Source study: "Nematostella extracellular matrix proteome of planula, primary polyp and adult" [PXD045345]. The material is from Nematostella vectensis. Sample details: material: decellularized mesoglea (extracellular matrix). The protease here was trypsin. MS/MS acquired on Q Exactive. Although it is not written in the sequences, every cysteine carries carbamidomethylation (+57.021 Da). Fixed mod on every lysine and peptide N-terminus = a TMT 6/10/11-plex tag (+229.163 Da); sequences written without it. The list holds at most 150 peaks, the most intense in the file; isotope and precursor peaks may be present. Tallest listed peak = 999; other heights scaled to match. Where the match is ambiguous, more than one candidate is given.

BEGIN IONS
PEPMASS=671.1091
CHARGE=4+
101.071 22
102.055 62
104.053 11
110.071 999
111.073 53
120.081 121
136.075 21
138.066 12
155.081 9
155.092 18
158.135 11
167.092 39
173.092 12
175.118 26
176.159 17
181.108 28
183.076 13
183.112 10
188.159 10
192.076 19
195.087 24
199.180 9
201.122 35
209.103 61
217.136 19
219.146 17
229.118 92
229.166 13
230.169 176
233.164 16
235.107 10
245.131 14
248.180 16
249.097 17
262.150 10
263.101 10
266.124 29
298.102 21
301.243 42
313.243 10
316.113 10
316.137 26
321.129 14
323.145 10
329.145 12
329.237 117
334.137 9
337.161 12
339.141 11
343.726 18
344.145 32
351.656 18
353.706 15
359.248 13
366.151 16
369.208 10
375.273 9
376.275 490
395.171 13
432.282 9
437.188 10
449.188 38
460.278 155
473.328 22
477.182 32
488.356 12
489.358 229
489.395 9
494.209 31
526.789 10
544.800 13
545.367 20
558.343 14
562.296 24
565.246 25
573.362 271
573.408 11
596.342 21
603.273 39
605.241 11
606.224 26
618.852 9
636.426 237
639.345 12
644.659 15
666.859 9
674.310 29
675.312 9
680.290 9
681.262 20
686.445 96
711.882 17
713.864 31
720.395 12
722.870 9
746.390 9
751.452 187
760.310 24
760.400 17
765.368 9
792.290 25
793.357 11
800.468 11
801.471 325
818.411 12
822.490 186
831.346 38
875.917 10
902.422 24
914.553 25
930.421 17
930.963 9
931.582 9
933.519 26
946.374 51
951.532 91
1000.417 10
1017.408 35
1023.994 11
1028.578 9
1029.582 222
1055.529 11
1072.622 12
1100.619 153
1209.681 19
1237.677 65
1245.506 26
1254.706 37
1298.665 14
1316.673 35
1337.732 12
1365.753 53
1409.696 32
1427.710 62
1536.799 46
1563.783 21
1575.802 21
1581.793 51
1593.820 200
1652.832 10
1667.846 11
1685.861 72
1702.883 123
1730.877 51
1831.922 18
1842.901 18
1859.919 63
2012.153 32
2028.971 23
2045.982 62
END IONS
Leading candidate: VMIIDLDAHQGNGHEADFIK (firm)
Modifications: only the fixed ones | Calculated mass: 2680.4049 Da | Share of listed intensity explained: 80% | Backbone bonds with an ion: 19 of 19 | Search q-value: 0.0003 | Protein's organism: Nematostella vectensis | Order not fixed by the main ion series: none
What each peak is:
376.275	y1
489.358	y2
636.426	y3
751.452	y4
822.490	y5
951.532	y6
544.800	y7²⁺
1316.673	y10
722.870	y11²⁺
1581.793	y12
1652.832	y13
329.237	b1
460.278	b2
573.362	b3
686.445	b4
801.471	b5
914.553	b6
1029.582	b7
1100.619	b8
1237.677	b9
711.882	b11²⁺
1536.799	b12
1593.820	b13
1730.877	b14
1859.919	b15
2045.982	b17
359.248	y1-NH3
933.519	y6-H2O
1298.665	y10-H2O
1427.710	y11-NH3
713.864	y11-H2O²⁺
1563.783	y12-H2O
818.411	y13-NH3²⁺
875.917	y14-NH3²⁺
1575.802	b13-H2O
1842.901	b15-NH3
2028.971	b17-NH3
301.243	a1
432.282	a2
545.367	a3
1072.622	a8
1209.681	a9
1702.883	a14
1831.922	a15
167.092	internal-GH-CO
181.108	internal-AH-CO
195.087	internal-GH
201.122	internal-ID-CO
209.103	internal-AH
217.136	internal-MI-CO
229.118	internal-ID
235.107	internal-DF-CO
245.131	internal-MI
263.101	internal-DF
266.124	internal-HQ
298.102	internal-EAD-H2O
316.113	internal-EAD
323.145	internal-HQG
334.137	internal-ADF
337.161	internal-AHQ
344.145	internal-DLD
366.151	internal-GNGH
437.188	internal-HQGN
101.071	Imm-Q
102.055	Imm-E
104.053	Imm-M
110.071	Imm-H
120.081	Imm-F
230.169	cleaved tag
111.073	Imm-H isotope